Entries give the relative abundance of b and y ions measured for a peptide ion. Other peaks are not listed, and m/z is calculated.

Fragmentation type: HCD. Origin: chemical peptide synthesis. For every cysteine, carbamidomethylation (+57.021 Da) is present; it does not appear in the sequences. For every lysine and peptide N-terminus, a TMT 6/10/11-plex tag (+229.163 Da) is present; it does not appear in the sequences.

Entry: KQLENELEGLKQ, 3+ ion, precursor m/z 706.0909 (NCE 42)
m/z:147.0764 h:13 ann:y1, m/z:294.2177 h:20 ann:b1²⁺, m/z:358.2470 h:56 ann:b2²⁺, m/z:414.7890 h:28 ann:b3²⁺, m/z:479.3103 h:45 ann:b4²⁺
m/z:504.3343 h:47 ann:y2, m/z:536.3318 h:66 ann:b5²⁺, m/z:587.4281 h:15 ann:b1, m/z:600.8531 h:100 ann:b6²⁺, m/z:617.4184 h:10 ann:y3
m/z:657.3951 h:34 ann:b7²⁺, m/z:674.4398 h:52 ann:y4, m/z:715.4867 h:14 ann:b2, m/z:721.9164 h:14 ann:b8²⁺, m/z:750.4271 h:20 ann:b9²⁺
m/z:803.4824 h:31 ann:y5, m/z:828.5707 h:5 ann:b3, m/z:916.5665 h:16 ann:y6, m/z:957.6133 h:7 ann:b4, m/z:1045.6091 h:8 ann:y7
m/z:1071.6562 h:8 ann:b5, m/z:1159.6520 h:6 ann:y8, m/z:1200.6989 h:11 ann:b6, m/z:1288.6946 h:4 ann:y9

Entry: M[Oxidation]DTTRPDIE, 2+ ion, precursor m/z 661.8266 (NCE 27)
m/z:261.1445 h:3 ann:y2, m/z:377.2056 h:4 ann:b1, m/z:425.7181 h:13 ann:b5²⁺, m/z:473.2242 h:11 ann:y4, m/z:492.2325 h:23 ann:b2
m/z:531.7580 h:100 ann:b7²⁺, m/z:588.3000 h:26 ann:b8²⁺, m/z:694.3279 h:4 ann:b4, m/z:730.3730 h:8 ann:y6, m/z:831.4207 h:40 ann:y7
m/z:850.4290 h:4 ann:b5, m/z:946.4476 h:9 ann:y8

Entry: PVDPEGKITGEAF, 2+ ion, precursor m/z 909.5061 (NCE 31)
m/z:426.2914 h:10 ann:b2, m/z:541.3184 h:100 ann:b3, m/z:591.3502 h:6 ann:b7²⁺, m/z:647.8922 h:8 ann:b8²⁺, m/z:698.4160 h:7 ann:b9²⁺
m/z:726.9268 h:4 ann:b10²⁺, m/z:767.4137 h:5 ann:b5, m/z:791.4481 h:24 ann:b11²⁺, m/z:826.9666 h:16 ann:b12²⁺, m/z:1051.5985 h:6 ann:y8
m/z:1277.6938 h:42 ann:y10, m/z:1392.7208 h:3 ann:y11

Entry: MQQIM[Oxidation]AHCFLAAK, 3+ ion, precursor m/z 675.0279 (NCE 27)
m/z:361.2107 h:6 ann:b1, m/z:376.2757 h:60 ann:y1, m/z:447.3128 h:57 ann:y2, m/z:489.2693 h:6 ann:b2, m/z:518.3500 h:100 ann:y3
m/z:538.2996 h:34 ann:y7²⁺, m/z:543.2753 h:51 ann:b7²⁺, m/z:573.8182 h:10 ann:y8²⁺, m/z:617.3278 h:9 ann:b3, m/z:623.2906 h:79 ann:b8²⁺
m/z:631.4340 h:71 ann:y4, m/z:696.8248 h:58 ann:b9²⁺, m/z:730.4119 h:12 ann:b4, m/z:753.3669 h:50 ann:b10²⁺, m/z:778.5024 h:58 ann:y5
m/z:788.8854 h:26 ann:b11²⁺, m/z:824.4040 h:9 ann:b12²⁺, m/z:877.4473 h:12 ann:b5, m/z:938.5331 h:39 ann:y6, m/z:948.4844 h:19 ann:b6